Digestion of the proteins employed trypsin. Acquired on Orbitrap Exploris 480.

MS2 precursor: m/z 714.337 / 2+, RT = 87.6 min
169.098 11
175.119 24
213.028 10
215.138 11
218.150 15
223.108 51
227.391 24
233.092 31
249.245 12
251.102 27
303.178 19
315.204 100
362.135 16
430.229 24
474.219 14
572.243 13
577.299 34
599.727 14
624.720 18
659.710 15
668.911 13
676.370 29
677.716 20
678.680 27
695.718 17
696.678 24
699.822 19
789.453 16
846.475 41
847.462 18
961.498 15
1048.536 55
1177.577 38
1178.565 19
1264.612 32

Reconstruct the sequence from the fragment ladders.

Precursor neutral mass is 1426.659 Da (m/z 714.337, charge state 2+).

y ladder from the C-terminus, baseline water + proton = 19.018:
y2 218.150: +199.132 = a gap, perhaps A + K
y3 315.204: +97.054 = P
y4 430.229: +115.025 = D
y5 577.299: +147.070 = F
y6 676.370: +99.071 = V
y7 789.453: +113.083 = L/I
y8 846.475: +57.022 = G
y9 961.498: +115.023 = D
y10 1048.536: +87.038 = S
y11 1177.577: +129.041 = E
y12 1264.612: +87.035 = S
Spacing between the final y ion and MH+: 163.05 = Y

That gives YSESDGLVFDP[gap 199.132]; these steps do not settle the rest. I and L are not distinguished.

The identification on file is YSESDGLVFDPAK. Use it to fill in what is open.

199.132: AK, 199.132 by calculation
Its calculated mass is 1426.662 Da, and the precursor gives 1426.659.

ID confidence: near certain, 99%
Peak annotations:
218.15	y2+
315.20	y3+
430.23	y4+
577.30	y5+
676.37	y6+
789.45	y7+
846.48	y8+
961.50	y9+
1048.54	y10+
1177.58	y11+
1264.61	y12+
251.10	b2+
233.09	b2-H2O+
362.14	b3-H2O+
223.11	a2+
169.10	int. PA